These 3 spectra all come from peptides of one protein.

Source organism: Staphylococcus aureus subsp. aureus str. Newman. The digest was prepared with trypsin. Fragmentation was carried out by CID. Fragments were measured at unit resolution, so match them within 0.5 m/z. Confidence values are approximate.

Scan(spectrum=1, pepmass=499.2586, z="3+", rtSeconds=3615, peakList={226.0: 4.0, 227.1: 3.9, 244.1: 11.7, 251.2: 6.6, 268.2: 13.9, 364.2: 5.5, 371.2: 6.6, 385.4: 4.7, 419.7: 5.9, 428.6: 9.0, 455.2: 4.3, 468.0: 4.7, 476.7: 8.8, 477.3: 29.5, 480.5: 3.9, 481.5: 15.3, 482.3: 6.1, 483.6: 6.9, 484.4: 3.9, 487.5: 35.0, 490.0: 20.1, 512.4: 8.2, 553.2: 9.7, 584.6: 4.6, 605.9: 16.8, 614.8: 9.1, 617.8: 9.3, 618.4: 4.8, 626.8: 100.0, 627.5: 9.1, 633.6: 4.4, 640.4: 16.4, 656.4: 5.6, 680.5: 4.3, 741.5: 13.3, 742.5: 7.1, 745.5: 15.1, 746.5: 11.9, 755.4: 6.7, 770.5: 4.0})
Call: DQFK(+8)EVTQEDLK(+8) (confidence 99%)
Peaks accounted for:
268.2  y2
512.4  y4
640.4  y5
741.5  y6
626.8  y10++
244.1  b2
656.4  b5
755.4  b6
428.6  b7++
614.8  b10++
605.9  b10-H2O++
742.5  y6 iso1

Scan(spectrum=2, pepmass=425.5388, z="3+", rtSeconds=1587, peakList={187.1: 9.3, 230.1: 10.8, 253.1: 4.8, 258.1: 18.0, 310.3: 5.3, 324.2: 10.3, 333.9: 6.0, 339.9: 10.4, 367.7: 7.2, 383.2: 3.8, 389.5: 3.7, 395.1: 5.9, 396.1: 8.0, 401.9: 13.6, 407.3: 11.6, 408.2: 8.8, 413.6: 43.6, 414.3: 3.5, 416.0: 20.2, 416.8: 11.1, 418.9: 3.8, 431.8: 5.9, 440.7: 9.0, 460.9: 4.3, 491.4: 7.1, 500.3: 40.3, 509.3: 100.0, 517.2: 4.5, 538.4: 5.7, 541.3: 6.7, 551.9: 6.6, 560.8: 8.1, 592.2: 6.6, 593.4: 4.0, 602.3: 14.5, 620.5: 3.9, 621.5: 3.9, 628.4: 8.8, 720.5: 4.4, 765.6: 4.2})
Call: AWHDHSDAISK(+8) (confidence 99%)
Peaks accounted for:
541.3  y5
628.4  y6
765.6  y7
383.2  y7++
440.7  y8++
509.3  y9++
602.3  y10++
401.9  y10+++
258.1  b2
395.1  b3
324.2  b5++
367.7  b6++
460.9  b8++
517.2  b9++
560.8  b10++
500.3  y9-H2O++
230.1  a2

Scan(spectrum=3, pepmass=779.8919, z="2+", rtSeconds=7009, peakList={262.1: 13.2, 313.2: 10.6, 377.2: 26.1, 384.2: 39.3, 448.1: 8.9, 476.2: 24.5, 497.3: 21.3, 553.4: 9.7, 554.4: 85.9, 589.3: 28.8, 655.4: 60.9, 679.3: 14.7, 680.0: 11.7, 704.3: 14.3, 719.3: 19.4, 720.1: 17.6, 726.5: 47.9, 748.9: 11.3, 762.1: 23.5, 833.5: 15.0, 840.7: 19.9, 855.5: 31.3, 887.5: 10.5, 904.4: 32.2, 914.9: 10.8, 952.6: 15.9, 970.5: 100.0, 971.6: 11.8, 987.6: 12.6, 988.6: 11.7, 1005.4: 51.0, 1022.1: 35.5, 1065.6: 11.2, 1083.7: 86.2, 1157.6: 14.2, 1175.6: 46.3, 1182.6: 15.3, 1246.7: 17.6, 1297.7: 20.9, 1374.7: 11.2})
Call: NFDVLDEATGLAQR(+10) (confidence 99%)
Peaks accounted for:
313.2  y2
384.2  y3
497.3  y4
554.4  y5
655.4  y6
726.5  y7
855.5  y8
970.5  y9
1083.7  y10
1182.6  y11
1297.7  y12
262.1  b2
377.2  b3
476.2  b4
589.3  b5
704.3  b6
833.5  b7
904.4  b8
1005.4  b9
1175.6  b11
1246.7  b12
1374.7  b13
1065.6  y10-H2O
887.5  b8-NH3
1157.6  b11-H2O
971.6  y9 iso1

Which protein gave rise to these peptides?
Alkyl hydroperoxide reductase C (ahpC, P0A0B5).

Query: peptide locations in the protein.
DQFKEVTQEDLK (21-32), AWHDHSDAISK (83-93), NFDVLDEATGLAQR (109-122).

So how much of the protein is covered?
37 of 189 residues (20%).